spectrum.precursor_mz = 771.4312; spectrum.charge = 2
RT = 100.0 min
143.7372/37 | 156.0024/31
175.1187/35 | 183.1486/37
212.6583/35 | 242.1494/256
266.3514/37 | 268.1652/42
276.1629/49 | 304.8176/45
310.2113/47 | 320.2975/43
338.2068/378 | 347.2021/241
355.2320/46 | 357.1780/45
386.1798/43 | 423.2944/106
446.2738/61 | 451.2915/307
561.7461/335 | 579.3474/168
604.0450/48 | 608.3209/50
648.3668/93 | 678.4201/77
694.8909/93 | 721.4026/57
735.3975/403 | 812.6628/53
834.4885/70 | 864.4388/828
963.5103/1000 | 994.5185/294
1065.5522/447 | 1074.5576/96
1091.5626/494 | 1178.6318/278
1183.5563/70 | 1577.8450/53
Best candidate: (-17.03)-QLLLQVESTTVATR [0.99]
PTMs: cyclisation to pyroglutamate on the N-terminus
Monoisotopic mass: 1540.8461 Da
Precursor mass error: +1.2 ppm
From protein: Ribosomal oxygenase 2 (RIOX2, Q8IUF8)
Residues: 293-306
Residues whose order the peaks leave open: Q1-L3
Annotation:
y1 175.12
y2 276.16
y3 347.20
y4 446.27
y6 648.37
y7 735.40
y8 864.44
y9 963.51
y10 1091.56
b3 338.21
b4 451.29
b5 579.35
b6 678.42
b11-NH3 1178.63
a3 310.21
a4 423.29
int. LQ 242.15
int. LLQ 355.23
int. QVE 357.18

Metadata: Species: Homo sapiens. Cleaved with trypsin. Which fragmentation method? HCD.